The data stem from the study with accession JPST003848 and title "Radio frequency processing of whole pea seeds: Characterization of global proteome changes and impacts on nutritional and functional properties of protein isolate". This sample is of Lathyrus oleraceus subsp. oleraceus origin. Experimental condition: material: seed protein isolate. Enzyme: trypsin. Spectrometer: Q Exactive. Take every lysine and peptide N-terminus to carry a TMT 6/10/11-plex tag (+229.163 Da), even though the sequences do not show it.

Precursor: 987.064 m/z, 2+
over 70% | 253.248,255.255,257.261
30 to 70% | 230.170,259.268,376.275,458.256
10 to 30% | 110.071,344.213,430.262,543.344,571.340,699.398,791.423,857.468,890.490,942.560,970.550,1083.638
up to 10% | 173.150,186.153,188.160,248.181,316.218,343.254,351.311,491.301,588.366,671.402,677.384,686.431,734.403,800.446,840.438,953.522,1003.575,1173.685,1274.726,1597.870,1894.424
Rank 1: NNLQTGLIVGGWDK
Probability correct: 99%
Modifications: only the fixed ones
Molecular formula: C83[13C]8H147N21[15N]2O25
Calculated mass: 1972.1148 Da
Cleavages seen: 13 of 13
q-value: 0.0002
Source protein: Proteasome subunit beta (KIW84_050865, A0A9D4WIJ8)
Protein positions: 105-118
Taxon: Pisum sativum
Observed mass: 1972.113 Da
Order not fixed by the main ion series: none
What each peak is: 230.170 tag ion; 316.218 a1+; 344.213 b1+; 376.275 y1+; 430.262 a2+; 458.256 b2+; 491.301 y2+; 543.344 a3+; 571.340 b3+; 671.402 a4+; 677.384 y3+; 699.398 b4+; 734.403 y4+; 791.423 y5+; 800.446 b5+; 840.438 b6-NH3+; 857.468 b6+; 890.490 y6+; 942.560 a7+; 953.522 b7-NH3+; 970.550 b7+; 1003.575 y7+; 1083.638 b8+; 1173.685 y9+; 1274.726 y10+